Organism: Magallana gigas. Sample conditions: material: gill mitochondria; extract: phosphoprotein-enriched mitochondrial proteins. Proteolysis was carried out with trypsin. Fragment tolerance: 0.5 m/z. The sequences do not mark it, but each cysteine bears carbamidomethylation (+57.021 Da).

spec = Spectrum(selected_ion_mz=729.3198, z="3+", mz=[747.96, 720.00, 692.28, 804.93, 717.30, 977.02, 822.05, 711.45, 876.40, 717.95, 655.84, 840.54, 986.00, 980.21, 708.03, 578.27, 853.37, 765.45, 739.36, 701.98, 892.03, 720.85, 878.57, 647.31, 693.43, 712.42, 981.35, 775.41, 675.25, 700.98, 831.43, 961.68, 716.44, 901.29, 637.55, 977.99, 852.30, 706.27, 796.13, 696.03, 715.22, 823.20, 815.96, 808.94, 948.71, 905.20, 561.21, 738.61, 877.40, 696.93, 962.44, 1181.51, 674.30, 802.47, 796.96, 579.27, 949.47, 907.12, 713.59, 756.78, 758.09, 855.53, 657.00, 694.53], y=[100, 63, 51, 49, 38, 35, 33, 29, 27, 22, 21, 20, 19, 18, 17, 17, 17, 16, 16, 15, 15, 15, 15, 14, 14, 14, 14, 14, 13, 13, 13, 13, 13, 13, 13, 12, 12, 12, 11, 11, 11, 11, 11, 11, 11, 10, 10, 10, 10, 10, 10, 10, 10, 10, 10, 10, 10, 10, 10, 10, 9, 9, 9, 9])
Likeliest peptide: SQYQANPFENMTQDEIDR
Est. probability: 90%
Could also be: -
Modifications: none
Formula: C91H136N26O35S
Monoisotopic mass: 2184.9382 Da
Cleavages seen: 7 of 17
Observed mass: 2184.938 Da
Matched peaks:
647.31,y5
775.41,y6 +Q
876.40,y7 +T
747.96,y12++
804.93,y13++ +N
840.54,y14++ +A
986.00,y16++ +YQ
578.27,b5
692.28,b6 +N
655.84,b11++
706.27,b12++ +T
977.02,y16-H2O++
674.30,b6-H2O
561.21,y9++ or b5-NH3
693.43,b6 M+1
877.40,y7 M+1